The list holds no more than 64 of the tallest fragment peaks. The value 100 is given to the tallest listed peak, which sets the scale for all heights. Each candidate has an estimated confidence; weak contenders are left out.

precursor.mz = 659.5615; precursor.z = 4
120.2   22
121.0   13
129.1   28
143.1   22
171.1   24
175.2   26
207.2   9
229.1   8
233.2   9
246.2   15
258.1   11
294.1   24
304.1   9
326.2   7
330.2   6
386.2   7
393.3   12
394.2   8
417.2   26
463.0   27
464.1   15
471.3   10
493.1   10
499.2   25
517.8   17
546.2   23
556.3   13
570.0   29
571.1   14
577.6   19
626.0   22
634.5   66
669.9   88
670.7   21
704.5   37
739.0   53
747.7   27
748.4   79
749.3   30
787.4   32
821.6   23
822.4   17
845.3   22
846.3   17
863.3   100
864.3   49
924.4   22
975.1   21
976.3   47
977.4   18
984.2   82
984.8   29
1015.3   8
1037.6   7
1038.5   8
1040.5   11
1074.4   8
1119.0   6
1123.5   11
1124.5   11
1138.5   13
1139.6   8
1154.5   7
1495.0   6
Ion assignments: 175.2 -> y1 +R, 304.1 -> y2 +E, 417.2 -> y3 +L, 546.2 -> y4 +E, 748.4 -> y6 +SD, 863.3 -> y7 +D, 976.3 -> y8 +L, 1123.5 -> y9 +F, 294.1 -> b3 +VGH, 393.3 -> b4 +V, 577.6 -> b11^2, 634.5 -> b12^2 +N, 669.9 -> b13^2 +A, 845.3 -> y7-H2O, 704.5 -> b14-H2O^2, 129.1 -> a2, 1038.5 -> a10, 120.2 -> imm. F, 749.3 -> y6 isotope, 864.3 -> y7 isotope
Potential peptides: {"VGHVTERTDASNASSFLDSDELER": 0.99}
Error: +0.4 ppm; Explained intensity: 49%; Bond coverage: 13 of 23; Neutral mass: 2634.217 Da; Order taken from the database: V1-H3, T5-S11, S19-D20

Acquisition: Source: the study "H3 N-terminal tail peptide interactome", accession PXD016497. Organism of origin: Xenopus laevis. Sample details: material: egg extract; extract: biotinylated H3.3 N-terminal tail peptide pull-down, streptavidin beads. Digestion enzyme: trypsin. The instrument was Orbitrap Fusion, and the fragmentation method was HCD. Fragment tolerance: 0.5 m/z.